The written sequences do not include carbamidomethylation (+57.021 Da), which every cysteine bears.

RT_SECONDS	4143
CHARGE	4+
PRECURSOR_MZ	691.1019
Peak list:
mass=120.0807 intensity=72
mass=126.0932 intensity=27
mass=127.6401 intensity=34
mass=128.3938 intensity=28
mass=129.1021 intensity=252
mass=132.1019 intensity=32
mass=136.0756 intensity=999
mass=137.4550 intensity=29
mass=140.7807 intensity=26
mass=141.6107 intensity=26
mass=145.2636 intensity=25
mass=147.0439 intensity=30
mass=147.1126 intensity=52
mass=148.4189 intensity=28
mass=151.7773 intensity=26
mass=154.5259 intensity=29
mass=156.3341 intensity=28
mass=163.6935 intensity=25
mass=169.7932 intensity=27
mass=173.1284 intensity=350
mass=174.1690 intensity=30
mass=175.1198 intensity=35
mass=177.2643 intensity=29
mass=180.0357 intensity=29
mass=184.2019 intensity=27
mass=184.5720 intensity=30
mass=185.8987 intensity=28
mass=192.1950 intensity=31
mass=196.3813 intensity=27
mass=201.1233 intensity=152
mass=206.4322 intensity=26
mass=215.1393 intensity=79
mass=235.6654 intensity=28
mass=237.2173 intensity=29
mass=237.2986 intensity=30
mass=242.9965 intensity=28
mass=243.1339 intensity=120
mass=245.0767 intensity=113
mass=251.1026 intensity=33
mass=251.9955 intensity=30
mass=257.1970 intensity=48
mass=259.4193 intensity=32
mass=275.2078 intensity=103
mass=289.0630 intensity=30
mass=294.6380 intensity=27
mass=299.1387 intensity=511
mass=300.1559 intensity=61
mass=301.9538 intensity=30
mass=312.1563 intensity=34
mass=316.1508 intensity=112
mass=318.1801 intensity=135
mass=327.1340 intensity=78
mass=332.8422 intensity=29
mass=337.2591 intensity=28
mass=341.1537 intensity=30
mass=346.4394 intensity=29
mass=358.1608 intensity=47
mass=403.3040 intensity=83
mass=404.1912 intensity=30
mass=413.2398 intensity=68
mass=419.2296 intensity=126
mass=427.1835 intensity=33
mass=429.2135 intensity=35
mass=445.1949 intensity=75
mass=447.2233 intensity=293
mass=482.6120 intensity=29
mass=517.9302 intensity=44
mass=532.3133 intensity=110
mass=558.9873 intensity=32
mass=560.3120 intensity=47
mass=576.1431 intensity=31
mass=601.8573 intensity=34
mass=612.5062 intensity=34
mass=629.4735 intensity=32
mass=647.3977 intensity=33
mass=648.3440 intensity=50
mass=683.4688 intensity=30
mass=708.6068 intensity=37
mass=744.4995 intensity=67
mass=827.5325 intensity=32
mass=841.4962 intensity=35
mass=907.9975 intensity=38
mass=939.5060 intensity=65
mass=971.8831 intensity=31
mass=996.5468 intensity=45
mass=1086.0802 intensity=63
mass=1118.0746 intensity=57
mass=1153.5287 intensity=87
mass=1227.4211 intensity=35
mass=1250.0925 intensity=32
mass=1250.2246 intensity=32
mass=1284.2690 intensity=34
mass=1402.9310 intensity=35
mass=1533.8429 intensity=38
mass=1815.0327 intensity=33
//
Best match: YYSLDELSEKGIEDDLM[Oxidation]DLIKKK, strong, 90%
Modified residues: oxidation on M17; Chemical formula: C122H197N27O43S; Bonds covered: 9 of 22; Protein: Serine/threonine-protein phosphatase CPPED1 (CPPED1, Q9BRF8); Measured neutral mass: 2760.378 Da
Peaks accounted for:
- 129.1021: y1-H2O+
- 136.0756: immonium Y
- 147.1126: y1+
- 257.1970: y2-H2O+
- 275.2078: y2+
- 299.1387: a2+
- 300.1559: int GIE
- 316.1508: int SLD
- 327.1340: b2+
- 358.1608: int LDE
- 403.3040: y3+
- 445.1949: int SLDE
- 629.4735: y5+
- 744.4995: y6+
- 827.5325: y7-CH4SO+
- 939.5060: y16++
- 1086.0802: y19-CH4SO++
- 1118.0746: y19++
- 1533.8429: y13+

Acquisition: The sample analysed here came from Homo sapiens. Sample details: clinical group: histologically normal; time: fetal; material: ovary; extract: basic reversed-phase peptide fractionation; method: basic reversed-phase fractionation, LTQ Orbitrap Elite; fraction: 18. The proteins underwent trypsin digestion. These are HCD spectra.